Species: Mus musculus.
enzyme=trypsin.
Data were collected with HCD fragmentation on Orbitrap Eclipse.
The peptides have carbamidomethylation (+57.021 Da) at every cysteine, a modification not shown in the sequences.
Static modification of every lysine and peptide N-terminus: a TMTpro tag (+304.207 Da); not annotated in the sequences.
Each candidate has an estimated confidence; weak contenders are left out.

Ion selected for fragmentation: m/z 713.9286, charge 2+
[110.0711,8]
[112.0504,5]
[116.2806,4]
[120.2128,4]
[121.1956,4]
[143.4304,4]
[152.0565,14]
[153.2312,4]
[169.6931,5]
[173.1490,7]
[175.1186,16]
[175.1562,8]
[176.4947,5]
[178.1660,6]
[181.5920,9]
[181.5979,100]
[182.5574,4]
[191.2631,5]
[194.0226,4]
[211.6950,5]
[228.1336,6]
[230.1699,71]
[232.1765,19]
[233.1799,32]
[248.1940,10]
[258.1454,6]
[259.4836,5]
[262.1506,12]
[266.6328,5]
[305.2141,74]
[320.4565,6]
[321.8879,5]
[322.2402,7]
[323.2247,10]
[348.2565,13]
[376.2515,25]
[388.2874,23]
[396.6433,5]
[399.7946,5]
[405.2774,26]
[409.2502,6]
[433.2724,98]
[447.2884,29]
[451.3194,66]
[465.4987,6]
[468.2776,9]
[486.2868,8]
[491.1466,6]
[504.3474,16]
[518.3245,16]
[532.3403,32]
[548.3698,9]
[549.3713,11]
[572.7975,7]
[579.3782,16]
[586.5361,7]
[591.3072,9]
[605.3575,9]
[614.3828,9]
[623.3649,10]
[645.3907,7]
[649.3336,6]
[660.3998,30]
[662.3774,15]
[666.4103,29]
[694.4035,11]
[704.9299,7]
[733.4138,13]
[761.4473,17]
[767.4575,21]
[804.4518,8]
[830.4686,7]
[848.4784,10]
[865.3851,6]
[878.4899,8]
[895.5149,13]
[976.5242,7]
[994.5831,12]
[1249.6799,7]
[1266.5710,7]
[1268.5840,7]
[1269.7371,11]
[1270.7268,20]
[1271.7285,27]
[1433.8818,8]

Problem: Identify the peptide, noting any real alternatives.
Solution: QVQTSQK
Reliability: very strong, 99%

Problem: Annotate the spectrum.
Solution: y1+ at 451.32 | y2+ at 579.38 | y3+ at 666.41 | y4+ at 767.46 | y5+ at 895.51 | y6+ at 994.58 | b1+ at 433.27 | b2+ at 532.34 | b3+ at 660.40 | b4+ at 761.45 | b5+ at 848.48 | y5-NH3+ at 878.49 | b5-H2O+ at 830.47 | a1+ at 405.28 | a2+ at 504.35 | p-H2O++ at 704.93 | cleaved tag at 305.21

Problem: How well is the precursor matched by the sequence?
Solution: Theoretical m/z 713.9291; mass error -0.7 ppm.

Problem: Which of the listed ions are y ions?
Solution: y1, y2, y3, y4, y5 and y6.

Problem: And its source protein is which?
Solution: Desmoplakin (Dsp, E9Q557), residues 2464 to 2470.

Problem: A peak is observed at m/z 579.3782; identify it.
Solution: m/z 579.3782: y2+, the last 2 residues (QK), charge 1+.